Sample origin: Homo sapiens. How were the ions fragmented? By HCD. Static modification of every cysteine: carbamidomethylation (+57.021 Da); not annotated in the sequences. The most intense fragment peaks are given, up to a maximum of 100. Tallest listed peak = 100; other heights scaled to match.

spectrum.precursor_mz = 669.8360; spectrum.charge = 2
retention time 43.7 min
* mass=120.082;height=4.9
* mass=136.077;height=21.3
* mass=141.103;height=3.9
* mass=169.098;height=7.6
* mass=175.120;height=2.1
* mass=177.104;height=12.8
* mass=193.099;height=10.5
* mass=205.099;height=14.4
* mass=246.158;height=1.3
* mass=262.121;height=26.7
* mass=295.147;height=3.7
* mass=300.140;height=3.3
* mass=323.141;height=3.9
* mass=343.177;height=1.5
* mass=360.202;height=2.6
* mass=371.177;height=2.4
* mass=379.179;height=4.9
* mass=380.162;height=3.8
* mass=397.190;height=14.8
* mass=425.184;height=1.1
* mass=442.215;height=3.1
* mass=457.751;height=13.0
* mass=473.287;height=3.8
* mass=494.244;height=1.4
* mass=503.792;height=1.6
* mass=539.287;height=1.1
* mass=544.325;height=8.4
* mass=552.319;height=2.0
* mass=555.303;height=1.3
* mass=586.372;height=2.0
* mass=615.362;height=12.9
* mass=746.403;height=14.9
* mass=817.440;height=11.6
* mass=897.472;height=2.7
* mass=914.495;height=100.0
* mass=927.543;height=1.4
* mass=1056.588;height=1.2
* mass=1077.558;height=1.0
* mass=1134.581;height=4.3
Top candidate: GFGYPAMAAINAR (prob. 0.99)
Modified residues: none
Formula: C60H91N17O16S
Cleavages seen: 11 of 12
From protein: Protein disulfide-isomerase A6 (PDIA6, Q15084)
Position in protein: 353-365
Assignments:
120.082  Imm-F
136.077  Imm-Y
141.103  int PA-CO
169.098  int PA
175.120  y1
177.104  a2
205.099  b2
246.158  y2
262.121  b3
300.140  int PAM
343.177  y3-NH3
360.202  y3
371.177  int PAMA
397.190  a4
425.184  b4
442.215  int PAMAA
457.751  y9++
473.287  y4
539.287  y10++
544.325  y5
555.303  int PAMAAI
615.362  y6
746.403  y7
817.440  y8
897.472  y9-NH3
914.495  y9
1077.558  y10
1134.581  y11